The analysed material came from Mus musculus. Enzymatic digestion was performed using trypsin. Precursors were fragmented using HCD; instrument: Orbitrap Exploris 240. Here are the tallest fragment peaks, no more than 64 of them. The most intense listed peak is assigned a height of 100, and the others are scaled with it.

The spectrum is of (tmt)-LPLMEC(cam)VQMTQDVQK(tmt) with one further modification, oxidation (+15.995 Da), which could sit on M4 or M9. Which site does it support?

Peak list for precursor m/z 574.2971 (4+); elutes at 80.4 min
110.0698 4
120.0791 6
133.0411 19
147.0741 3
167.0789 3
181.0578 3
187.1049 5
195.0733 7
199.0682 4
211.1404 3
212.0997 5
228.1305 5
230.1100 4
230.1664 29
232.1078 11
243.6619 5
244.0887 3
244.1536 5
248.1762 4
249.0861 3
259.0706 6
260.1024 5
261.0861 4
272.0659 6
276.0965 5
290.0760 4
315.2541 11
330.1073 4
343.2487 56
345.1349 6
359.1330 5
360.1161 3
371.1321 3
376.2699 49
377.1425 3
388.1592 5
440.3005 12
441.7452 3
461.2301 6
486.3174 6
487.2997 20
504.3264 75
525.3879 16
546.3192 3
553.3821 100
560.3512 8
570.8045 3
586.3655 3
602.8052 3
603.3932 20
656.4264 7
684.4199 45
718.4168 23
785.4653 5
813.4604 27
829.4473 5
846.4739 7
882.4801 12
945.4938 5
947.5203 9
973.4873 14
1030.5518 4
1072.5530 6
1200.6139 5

The modification sits at M9, so the peptide is (tmt)-LPLMEC(cam)VQM(ox)TQDVQK(tmt). The signal assigned to b4 at 684.4199, b5 at 813.4604 and b6 at 973.4873 is compatible with M9 and not with M4.

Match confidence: almost certain
Labelled peaks:
376.2699: y1
504.3264: y2
603.3932: y3
718.4168: y4
846.4739: y5
947.5203: y6
343.2487: b1
440.3005: b2
553.3821: b3
684.4199: b4
813.4604: b5
973.4873: b6
1072.5530: b7
1200.6139: b8
486.3174: y2-H2O
487.2997: y2-NH3
244.1536: y2-NH3++
586.3655: y3-NH3
829.4473: y5-NH3
1030.5518: y7-CH4SO
602.8052: y8-H2O++
315.2541: a1
525.3879: a3
656.4264: a4
785.4653: a5
945.4938: a6
211.1404: internal PL
212.0997: internal TQ-H2O
228.1305: internal VQ
230.1100: internal TQ
232.1078: internal C(cam)V-CO
244.0887: internal QD
249.0861: internal M(ox)T
260.1024: internal C(cam)V
261.0861: internal ME
272.0659: internal EC(cam)-H2O
276.0965: internal QM(ox)
290.0760: internal EC(cam)
345.1349: internal TQD
359.1330: internal QM(ox)T-H2O
377.1425: internal QM(ox)T
388.1592: internal C(cam)VQ
133.0411: C(cam) immonium
230.1664: cleaved tag